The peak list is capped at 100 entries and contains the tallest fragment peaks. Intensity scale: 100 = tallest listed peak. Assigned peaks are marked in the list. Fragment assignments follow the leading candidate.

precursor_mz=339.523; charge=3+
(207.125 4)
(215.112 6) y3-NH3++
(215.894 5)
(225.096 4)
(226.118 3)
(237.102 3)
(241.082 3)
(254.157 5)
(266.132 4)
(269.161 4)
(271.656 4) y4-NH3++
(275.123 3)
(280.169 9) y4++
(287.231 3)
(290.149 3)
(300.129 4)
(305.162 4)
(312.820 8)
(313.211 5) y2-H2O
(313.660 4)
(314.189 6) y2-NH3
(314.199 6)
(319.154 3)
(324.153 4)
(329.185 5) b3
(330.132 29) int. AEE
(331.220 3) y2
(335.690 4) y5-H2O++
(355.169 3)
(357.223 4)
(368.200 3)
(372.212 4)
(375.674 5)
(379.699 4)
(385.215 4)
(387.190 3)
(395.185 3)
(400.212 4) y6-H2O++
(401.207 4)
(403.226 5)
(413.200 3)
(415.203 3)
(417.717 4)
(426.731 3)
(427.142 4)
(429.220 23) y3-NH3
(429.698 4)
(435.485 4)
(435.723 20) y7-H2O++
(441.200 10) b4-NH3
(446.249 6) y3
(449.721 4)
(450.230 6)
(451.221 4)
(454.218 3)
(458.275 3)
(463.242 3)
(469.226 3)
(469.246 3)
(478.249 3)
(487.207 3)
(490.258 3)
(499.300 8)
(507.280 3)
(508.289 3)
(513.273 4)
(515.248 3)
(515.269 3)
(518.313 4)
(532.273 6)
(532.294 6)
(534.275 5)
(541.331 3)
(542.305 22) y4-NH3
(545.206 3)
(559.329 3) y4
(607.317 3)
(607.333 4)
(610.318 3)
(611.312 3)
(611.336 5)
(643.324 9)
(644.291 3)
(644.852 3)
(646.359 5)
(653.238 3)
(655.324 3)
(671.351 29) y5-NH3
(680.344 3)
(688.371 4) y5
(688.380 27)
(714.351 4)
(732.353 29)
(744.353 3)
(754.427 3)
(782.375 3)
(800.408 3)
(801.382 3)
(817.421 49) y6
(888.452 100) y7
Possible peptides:
1) KAEELDRR (prob. 0.99)
Modified residues: none
Theoretical neutral mass: 1015.5411 Da
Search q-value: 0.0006
Measured neutral mass: 1015.547 Da

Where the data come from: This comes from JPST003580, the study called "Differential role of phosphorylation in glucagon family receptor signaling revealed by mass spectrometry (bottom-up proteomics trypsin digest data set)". Biological source: Homo sapiens. The sample: strain: FreeStyle 293-F; material: cells; treatment: vehicle (DMSO); time: 10 min. Proteins were proteolysed with trypsin.